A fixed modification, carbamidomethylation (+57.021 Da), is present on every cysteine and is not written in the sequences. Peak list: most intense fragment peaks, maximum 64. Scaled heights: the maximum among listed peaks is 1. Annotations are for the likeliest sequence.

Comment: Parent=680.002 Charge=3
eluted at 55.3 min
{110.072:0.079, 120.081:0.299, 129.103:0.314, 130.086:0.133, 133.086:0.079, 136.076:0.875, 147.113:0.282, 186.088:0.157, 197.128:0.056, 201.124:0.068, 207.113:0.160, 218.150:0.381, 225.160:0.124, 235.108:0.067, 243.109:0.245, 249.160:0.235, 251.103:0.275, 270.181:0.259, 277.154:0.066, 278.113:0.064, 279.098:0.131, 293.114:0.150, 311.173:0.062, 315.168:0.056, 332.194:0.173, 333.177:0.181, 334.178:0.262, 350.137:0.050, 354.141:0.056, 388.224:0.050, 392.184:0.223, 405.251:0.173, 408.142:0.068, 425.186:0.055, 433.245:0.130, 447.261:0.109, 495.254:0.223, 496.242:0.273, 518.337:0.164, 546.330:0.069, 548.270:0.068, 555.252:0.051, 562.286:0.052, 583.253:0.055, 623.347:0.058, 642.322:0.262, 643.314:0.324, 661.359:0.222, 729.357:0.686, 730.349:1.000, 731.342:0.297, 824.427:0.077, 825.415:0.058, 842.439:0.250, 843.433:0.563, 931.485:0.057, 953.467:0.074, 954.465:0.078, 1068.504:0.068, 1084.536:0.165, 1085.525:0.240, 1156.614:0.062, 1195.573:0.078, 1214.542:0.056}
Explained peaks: 147.113 y1 +K, 218.150 y2 +A, 333.177 y3 +N(+0.98), 496.242 y4 +Y, 643.314 y5 +F, 730.349 y6 +S, 843.433 y7 +L, 1085.525 y10 +GGQ, 270.181 b3 +VGI, 433.245 b4 +Y, 546.330 b5 +L, 661.359 b6 +D, 824.427 b7 +Y, 953.467 b8 +E, 1195.573 b11 +GGQ, 130.086 y1-NH3, 201.124 y2-NH3, 315.168 y3-H2O, 825.415 y7-H2O, 954.465 y8-NH3, 1068.504 y10-NH3, 129.103 a2, 405.251 a4, 518.337 a5, 186.088 internal GQ, 207.113 internal SF-CO, 235.108 internal SF, 243.109 internal GGQ, 249.160 internal IY-CO, 251.103 internal DY-CO, 277.154 internal IY, 279.098 internal DY, 293.114 internal YE, 334.178 internal GIY, 350.137 internal YEG, 392.184 internal YLD, 408.142 internal DYE, 447.261 internal GIYL, 120.081 imm. F, 136.076 imm. Y
Sequence: VGIYLDYEGGQLSFYN(+0.98)AK [confident, 98%]
Mods: deamidation on N16
Molecular formula: C95H136N20O30
Calculated monoisotopic mass: 2036.9731 Da
Matched intensity: 73%
Bond coverage: 13 of 17
From protein: E3 ubiquitin-protein ligase TRIM69 (TRIM69, Q86WT6)
Taxon: Homo sapiens
Order not shown by the fragments: V1-I3, G9-Q11

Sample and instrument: Source organism: Homo sapiens. Proteins were proteolysed with trypsin. Fragmentation mode: HCD.